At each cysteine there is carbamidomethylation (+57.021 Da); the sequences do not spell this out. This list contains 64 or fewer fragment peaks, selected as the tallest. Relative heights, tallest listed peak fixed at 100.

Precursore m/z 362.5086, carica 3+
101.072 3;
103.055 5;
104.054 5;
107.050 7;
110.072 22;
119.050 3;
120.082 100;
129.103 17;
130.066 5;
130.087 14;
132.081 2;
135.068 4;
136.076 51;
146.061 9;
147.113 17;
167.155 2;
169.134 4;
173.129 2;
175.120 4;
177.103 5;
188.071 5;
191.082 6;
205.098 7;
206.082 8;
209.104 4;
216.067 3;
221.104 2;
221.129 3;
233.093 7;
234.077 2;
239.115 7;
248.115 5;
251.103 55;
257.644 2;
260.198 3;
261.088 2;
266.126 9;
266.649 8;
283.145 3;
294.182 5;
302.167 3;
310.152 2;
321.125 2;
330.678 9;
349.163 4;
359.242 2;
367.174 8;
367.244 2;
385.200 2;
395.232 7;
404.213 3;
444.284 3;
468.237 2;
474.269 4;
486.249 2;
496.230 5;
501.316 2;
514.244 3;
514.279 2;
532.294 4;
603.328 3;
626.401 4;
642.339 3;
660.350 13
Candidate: DYFGAHTFK
Assignment confidence: confident
Alternative assignments: -
Mods: none
Chemical formula: C52H68N12O14
Calculated monoisotopic mass: 1084.4978 Da
Mass error: +5.7 ppm
Intensity explained: 74%
Measured neutral mass: 1084.504 Da
Labelled peaks: 110.07 (Imm-H), 120.08 (Imm-F), 129.10 (y1-H2O), 130.09 (y1-NH3), 136.08 (Imm-Y), 147.11 (y1), 177.10 (FG-CO internal), 205.10 (FG internal), 209.10 (AH internal), 221.10 (HT-H2O internal), 239.12 (HT internal), 251.10 (a2), 257.64 (y4-H2O++), 261.09 (b2-H2O), 266.13 (GAH internal), 266.65 (y4++), 294.18 (y2), 302.17 (y5++), 310.15 (AHT internal), 330.68 (y6++), 367.17 (GAHT internal), 395.23 (y3), 404.21 (y7++), 514.28 (y4-H2O), 532.29 (y4), 603.33 (y5), 642.34 (y6-H2O), 660.35 (y6)

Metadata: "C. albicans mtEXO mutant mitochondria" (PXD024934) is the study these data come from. The sample was taken from Candida albicans. Sample details: material: isolated mitochondria; extract: FASP trypsin digest. Protein cleavage by trypsin. MS/MS on LTQ Orbitrap Elite, fragmentation by HCD.